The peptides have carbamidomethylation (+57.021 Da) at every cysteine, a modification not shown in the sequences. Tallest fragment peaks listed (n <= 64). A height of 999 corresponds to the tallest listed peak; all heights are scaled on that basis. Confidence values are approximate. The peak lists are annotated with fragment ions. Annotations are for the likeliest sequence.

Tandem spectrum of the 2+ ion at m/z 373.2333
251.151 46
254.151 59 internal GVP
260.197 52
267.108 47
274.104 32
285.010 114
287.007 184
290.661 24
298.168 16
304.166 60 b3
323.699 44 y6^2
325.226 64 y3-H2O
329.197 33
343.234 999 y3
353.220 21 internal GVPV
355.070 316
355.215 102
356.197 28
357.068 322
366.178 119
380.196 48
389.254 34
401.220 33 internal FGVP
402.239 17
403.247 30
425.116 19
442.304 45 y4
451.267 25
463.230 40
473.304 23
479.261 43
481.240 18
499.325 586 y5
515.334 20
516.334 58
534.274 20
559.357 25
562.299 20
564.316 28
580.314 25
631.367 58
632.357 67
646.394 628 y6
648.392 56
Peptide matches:
#1 VFGVPVK - 95%
PTMs: none | Molecular formula: C37H60N8O8 | Theoretical neutral mass: 744.4534 Da | Error: -1.8 ppm | Share of listed intensity explained: 55% | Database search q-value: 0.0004 | Protein match: Uncharacterized protein (BHS09_25865, A0A4Y6B831) | Protein's organism: Myxococcus xanthus | Precursor neutral mass: 744.452 Da | Order taken from the database: P5-K7

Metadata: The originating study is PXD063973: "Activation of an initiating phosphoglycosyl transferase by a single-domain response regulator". Sampled organism(s): Myxococcus xanthus DK 1622. The study asks how the phosphorylated single-domain response regulator EpsW activates exopolysaccharide biosynthesis in Myxococcus xanthus. It compares whole-cell proteomes of an epsW deletion mutant and wild type, and uses MiniTurbo proximity labelling (mTurbo-EpsW versus an sfGFP-mTurbo control) in wild type, difE and difD difG mutant backgrounds to find EpsW interaction partners. The protease here was trypsin. Instrument used: Orbitrap Exploris 480. Fragmentation used: HCD.